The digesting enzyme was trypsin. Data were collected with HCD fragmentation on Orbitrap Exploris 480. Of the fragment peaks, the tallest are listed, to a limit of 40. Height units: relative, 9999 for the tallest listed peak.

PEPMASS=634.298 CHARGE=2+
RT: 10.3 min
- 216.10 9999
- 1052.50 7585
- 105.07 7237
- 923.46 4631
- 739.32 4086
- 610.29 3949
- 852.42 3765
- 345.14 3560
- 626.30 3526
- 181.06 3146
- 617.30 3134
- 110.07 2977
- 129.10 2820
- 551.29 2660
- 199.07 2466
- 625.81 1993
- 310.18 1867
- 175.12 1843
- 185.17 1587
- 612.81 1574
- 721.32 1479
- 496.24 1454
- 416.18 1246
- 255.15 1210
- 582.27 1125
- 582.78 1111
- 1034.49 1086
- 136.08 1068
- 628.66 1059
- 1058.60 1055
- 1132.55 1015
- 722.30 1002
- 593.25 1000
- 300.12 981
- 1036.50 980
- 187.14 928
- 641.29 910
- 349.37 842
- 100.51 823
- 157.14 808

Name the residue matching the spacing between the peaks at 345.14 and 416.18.
With a residue mass of 71.04, alanine (A) matches the gap of 71.04.

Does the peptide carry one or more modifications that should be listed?
No.

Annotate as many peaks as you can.
y2 +YK = 310.18 | y4 +GE = 496.24 | y5 +N = 610.29 | y6 +E = 739.32 | y7 +L = 852.42 | y8 +A = 923.46 | y9 +E = 1052.50 | b2 +SQ = 216.10 | b3 +E = 345.14 | b4 +A = 416.18 | y1-H2O = 129.10 | y5-NH3 = 593.25 | y6-H2O = 721.32 | y6-NH3 = 722.30 | y9-H2O = 1034.49 | y10-NH3(2+) = 582.27 | b2-NH3 = 199.07 | b6-NH3 = 641.29 | Imm-Y = 136.08

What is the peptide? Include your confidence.
- SQEALENGEYK (prob. 0.99)

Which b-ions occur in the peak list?
b2, b3 and b4.

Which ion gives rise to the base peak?
The signal at m/z 216.10 is annotated b2: the first 2 residues (SQ), charge 1+.